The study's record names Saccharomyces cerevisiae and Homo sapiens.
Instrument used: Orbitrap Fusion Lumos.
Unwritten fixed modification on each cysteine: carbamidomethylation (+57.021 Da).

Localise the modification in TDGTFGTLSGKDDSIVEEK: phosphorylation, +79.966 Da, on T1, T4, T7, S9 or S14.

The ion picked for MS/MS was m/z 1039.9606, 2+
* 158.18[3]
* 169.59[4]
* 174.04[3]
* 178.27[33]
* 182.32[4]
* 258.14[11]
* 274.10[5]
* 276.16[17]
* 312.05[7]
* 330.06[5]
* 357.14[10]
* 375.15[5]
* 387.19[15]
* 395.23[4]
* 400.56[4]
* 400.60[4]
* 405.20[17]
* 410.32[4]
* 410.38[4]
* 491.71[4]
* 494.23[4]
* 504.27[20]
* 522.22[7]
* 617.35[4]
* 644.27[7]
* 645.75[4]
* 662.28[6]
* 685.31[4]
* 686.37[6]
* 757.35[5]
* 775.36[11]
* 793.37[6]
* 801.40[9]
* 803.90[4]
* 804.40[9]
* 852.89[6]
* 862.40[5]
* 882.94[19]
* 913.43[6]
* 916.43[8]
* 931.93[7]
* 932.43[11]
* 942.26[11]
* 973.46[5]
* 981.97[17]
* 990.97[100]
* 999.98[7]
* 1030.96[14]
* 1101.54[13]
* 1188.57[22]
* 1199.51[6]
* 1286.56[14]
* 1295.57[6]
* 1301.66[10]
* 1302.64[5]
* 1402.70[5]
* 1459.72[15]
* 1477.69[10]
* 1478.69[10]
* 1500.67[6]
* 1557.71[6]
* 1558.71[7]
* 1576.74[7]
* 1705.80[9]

The ions y10 at 1199.51 and b13 at 1295.57 fit S14 and not S9. Ion(s) b8 at 793.37, y11 at 1286.56 and b13 at 1295.57: match for S14, no match for T7. Ion evidence (b5 at 522.22, y11 at 1286.56 and b13 at 1295.57) fits S14, not T4. Modification site S14, peptide TDGTFGTLSGKDDS(+79.97)IVEEK.

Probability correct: 99%
Annotation: y2 at 276.16, y3 at 405.20, y4 at 504.27, y5 at 617.35, y10 at 1199.51, y11 at 1286.56, y13 at 1500.67, y14 at 1557.71, y15(2+) at 852.89, y17(2+) at 931.93, b3 at 274.10, b4 at 375.15, b5 at 522.22, b8 at 793.37, b13 at 1295.57, y2-H2O at 258.14, y3-H2O at 387.19, y6-H3PO4 at 686.37, y7-H3PO4 at 801.40, y8-H3PO4 at 916.43, y10-H3PO4 at 1101.54, y11-H3PO4 at 1188.57, y12-H3PO4 at 1301.66, y13-H3PO4 at 1402.70, y14-H3PO4 at 1459.72, y15-H3PO4(2+) at 803.90, y17-H3PO4(2+) at 882.94, b4-H2O at 357.14, b7-H2O at 662.28, b8-H2O at 775.36, b9-H2O at 862.40, b15-H3PO4 at 1477.69, b16-H3PO4 at 1576.74, b17-H3PO4 at 1705.80, a5 at 494.23, precursor-H3PO4(2+) at 990.97, precursor-H2O(2+) at 1030.96, y17(2+) iso1 at 932.43, y12-H3PO4 iso1 at 1302.64, b15-H3PO4 iso1 at 1478.69, y14 iso1 at 1558.71